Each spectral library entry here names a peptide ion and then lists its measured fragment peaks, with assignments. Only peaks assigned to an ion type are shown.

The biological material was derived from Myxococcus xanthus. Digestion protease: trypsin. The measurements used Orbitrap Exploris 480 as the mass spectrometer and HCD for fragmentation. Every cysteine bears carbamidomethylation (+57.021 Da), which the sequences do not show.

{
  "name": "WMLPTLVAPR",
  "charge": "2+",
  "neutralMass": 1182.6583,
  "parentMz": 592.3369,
  "mz": [255.146, 272.175, 290.132, 318.127, 343.208, 377.235, 431.214, 433.776, 442.278, 753.462, 841.466, 866.546, 997.589],
  "RelativeIntensity": [4, 13, 35, 38, 6, 18, 4, 4, 9, 100, 4, 36, 10],
  "ann": ["y2-NH3", "y2", "a2", "b2", "y3", "y7++", "b3", "y8++", "y4", "y7", "b7", "y8", "y9"]
}
Confidence: 99%

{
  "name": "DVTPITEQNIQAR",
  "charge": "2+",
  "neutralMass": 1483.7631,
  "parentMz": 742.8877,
  "mz": [294.179, 312.190, 316.150, 374.216, 576.309, 585.318, 626.837, 635.843, 729.398, 733.872, 858.446, 959.490, 1072.569, 1094.523, 1169.626, 1270.669],
  "RelativeIntensity": [5, 14, 17, 12, 11, 100, 11, 30, 19, 13, 19, 85, 18, 5, 82, 4],
  "ann": ["TPI-H2O internal", "TPI internal", "b3", "y3", "y10-H2O++", "y10++", "y11-H2O++", "y11++", "y6", "precursor-H2O++", "y7", "y8", "y9", "b10-NH3", "y10", "y11"]
}
Confidence: 99%

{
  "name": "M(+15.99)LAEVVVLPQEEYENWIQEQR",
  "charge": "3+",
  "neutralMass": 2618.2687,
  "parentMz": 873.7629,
  "mz": [261.126, 303.179, 332.164, 355.160, 432.219, 461.209, 468.246, 484.202, 496.275, 532.281, 560.278, 631.346, 659.344, 673.361, 730.415, 758.412, 776.312, 859.445, 865.901, 866.384, 871.496, 973.486, 1085.507, 1102.523, 1265.601, 1394.652, 1523.663, 1731.779, 1748.771],
  "RelativeIntensity": [27, 24, 19, 28, 37, 26, 8, 27, 10, 7, 100, 8, 49, 62, 9, 49, 10, 21, 7, 24, 29, 35, 9, 38, 30, 21, 22, 11, 22],
  "ann": ["b2", "y2", "b3", "PQE internal", "y3", "b4", "LPQE internal", "PQEE internal", "b5-CH4SO", "a5", "b5", "a6", "b6", "y5", "a7", "b7", "PQEEYE internal", "y6", "y13-H2O++", "y13-NH3++", "b8", "y7", "y8-NH3", "y8", "y9", "y10", "y11", "y13-NH3", "y13"]
}
Confidence: 99%

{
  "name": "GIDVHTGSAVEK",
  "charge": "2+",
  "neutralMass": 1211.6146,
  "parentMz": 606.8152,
  "mz": [258.144, 276.157, 286.139, 405.712, 414.713, 455.244, 464.249, 512.761, 513.260, 521.763, 590.312, 597.809, 598.308, 691.360, 810.408, 820.387, 828.417, 838.404, 937.458, 1042.517, 1066.511],
  "RelativeIntensity": [48, 34, 100, 27, 53, 22, 26, 13, 14, 57, 33, 59, 84, 69, 22, 17, 90, 29, 40, 24, 34],
  "ann": ["a3", "y2", "b3", "y8-H2O++", "y8++", "y9-H2O++", "y9++", "y10-H2O++", "y10-H2O++ 13C", "y10++", "y6", "precursor-H2O++", "precursor-NH3++", "y7", "y8-H2O", "b9-H2O", "y8", "b9", "b10", "y10", "b11"]
}
Confidence: 99%

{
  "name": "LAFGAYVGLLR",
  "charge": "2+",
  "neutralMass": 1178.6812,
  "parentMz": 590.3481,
  "mz": [276.135, 391.201, 458.311, 498.288, 557.376, 581.840, 720.443, 791.486, 848.498, 995.565, 1066.609],
  "RelativeIntensity": [26, 7, 40, 11, 49, 8, 60, 30, 100, 88, 21],
  "ann": ["AFG internal", "GAYV internal", "y4", "y9++", "y5", "precursor-NH3++", "y6", "y7", "y8", "y9", "y10"]
}
Confidence: 99%